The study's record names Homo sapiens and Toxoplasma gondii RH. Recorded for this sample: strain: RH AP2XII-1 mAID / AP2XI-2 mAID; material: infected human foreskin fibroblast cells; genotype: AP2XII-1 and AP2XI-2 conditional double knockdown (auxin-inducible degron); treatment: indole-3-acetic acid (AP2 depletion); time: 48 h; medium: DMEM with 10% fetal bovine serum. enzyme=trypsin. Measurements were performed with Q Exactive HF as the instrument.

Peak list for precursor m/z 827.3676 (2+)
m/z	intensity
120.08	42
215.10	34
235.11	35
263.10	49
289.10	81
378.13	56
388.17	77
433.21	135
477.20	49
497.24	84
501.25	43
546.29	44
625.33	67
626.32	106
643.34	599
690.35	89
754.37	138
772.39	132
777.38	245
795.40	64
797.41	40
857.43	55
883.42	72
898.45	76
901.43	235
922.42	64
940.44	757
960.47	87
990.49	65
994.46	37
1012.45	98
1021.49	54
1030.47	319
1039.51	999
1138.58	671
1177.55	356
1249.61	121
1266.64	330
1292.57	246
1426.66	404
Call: VDFDFEEEPLGNDK
Assignment confidence: 99%
Runners-up: none
PTMs: none
Molecular formula: C73H104N16O28
Theoretical neutral mass: 1652.7206 Da
Error: +0.0 ppm
Intensity explained: 39%
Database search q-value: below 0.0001
Source protein: aconitate hydratase (BN1205_067770, B9Q836)
Organism: Toxoplasma gondii
Precursor neutral mass: 1652.721 Da
Fragment assignments: {"y4": 433.21, "y5": 546.29, "y6": 643.34, "y7": 772.39, "y8": 901.43, "y9": 1030.47, "y10": 1177.55, "y11": 1292.57, "b2": 215.10, "b4": 477.20, "y6-H2O": 625.33, "y6-NH3": 626.32, "y7-H2O": 754.37, "y8-H2O": 883.42, "y9-H2O": 1012.45, "internal-DFD": 378.13, "internal-PLGND": 497.24, "Imm-F": 120.08}
Apparently also in the isolation window: IIC(+57.02)QVVYSTIEGDR (2+, m/z 826.92): y6 690.35, y7 777.38, y8 940.44, y9 1039.51, y10 1138.58, y11 1266.64, y12 1426.66